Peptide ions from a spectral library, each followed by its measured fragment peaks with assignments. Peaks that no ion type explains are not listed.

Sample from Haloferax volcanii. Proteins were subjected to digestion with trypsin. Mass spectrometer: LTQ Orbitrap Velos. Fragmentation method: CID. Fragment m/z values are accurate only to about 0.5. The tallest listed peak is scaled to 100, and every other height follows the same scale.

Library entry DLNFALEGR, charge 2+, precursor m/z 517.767
545.34	100 y5+
692.51	57 y6+
474.37	46 y4+
806.51	44 y7+
490.36	33 b4+
361.30	28 y3+
343.27	28 b3+
546.36	26 y5+ M+1
201.17	25 a2+
544.32	19 b5-NH3+
561.30	15 b5+
693.51	15 y6+ M+1
674.39	15 b6+
403.95	14 y7++
229.18	14 b2+
232.22	13 y2+
491.52	12 b4+ M+1
807.43	11 y7+ M+1
Match confidence: 99%

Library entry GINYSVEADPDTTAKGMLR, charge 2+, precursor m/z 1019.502
1089.73	100 y10+
1090.86	46 y10+ M+1
1275.88	31 y12+
1204.86	15 y11+
949.63	10 b9+
634.53	10 b6+
1504.07	7 y14+
1591.00	6 y15+
877.71	6 y8+
1416.90	5 b14-H2O+
932.49	5 b9-NH3+
934.67	5 y17++
Match confidence: 99%